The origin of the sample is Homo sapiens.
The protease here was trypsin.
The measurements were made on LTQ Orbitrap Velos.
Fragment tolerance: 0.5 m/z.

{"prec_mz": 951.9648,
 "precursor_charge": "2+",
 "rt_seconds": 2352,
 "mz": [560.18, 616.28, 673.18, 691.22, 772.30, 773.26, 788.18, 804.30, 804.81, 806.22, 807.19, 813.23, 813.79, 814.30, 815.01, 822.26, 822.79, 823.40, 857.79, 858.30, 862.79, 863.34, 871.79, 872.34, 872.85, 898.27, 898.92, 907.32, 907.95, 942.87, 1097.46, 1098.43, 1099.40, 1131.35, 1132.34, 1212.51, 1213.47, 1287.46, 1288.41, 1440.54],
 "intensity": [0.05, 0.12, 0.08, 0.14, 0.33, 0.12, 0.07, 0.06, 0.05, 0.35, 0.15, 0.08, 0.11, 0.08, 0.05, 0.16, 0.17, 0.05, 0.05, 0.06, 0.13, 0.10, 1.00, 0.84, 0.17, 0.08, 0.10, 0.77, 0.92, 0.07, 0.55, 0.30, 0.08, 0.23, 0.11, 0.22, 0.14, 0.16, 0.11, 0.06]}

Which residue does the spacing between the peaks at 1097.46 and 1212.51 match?
The residue matching the gap of 115.05 is aspartate (D), residue mass 115.03.

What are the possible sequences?
EFWDLDPEVRPTSAVAA [almost certain]

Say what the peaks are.
b4-18 (560.18) | y7 (616.28) | b5-18 (673.18) | b5 (691.22) | y8 (772.30) | y8 iso1 (773.26) | b6-18 (788.18) | y15-18^2+ (804.81) | b6 (806.22) | b6 iso1 (807.19) | y15^2+ (814.30) | b14^2+ (822.26) | b15^2+ (871.79) | b16^2+ (907.32) | parent-18^2+ (942.87) | y11 (1097.46) | y11 iso1 (1098.43) | b9 (1131.35) | b9 iso1 (1132.34) | y12 (1212.51) | y12 iso1 (1213.47) | b10 (1287.46) | b10 iso1 (1288.41) | y14 (1440.54)

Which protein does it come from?
Apolipoprotein C-III (APOC3, P02656), residues 83 to 99.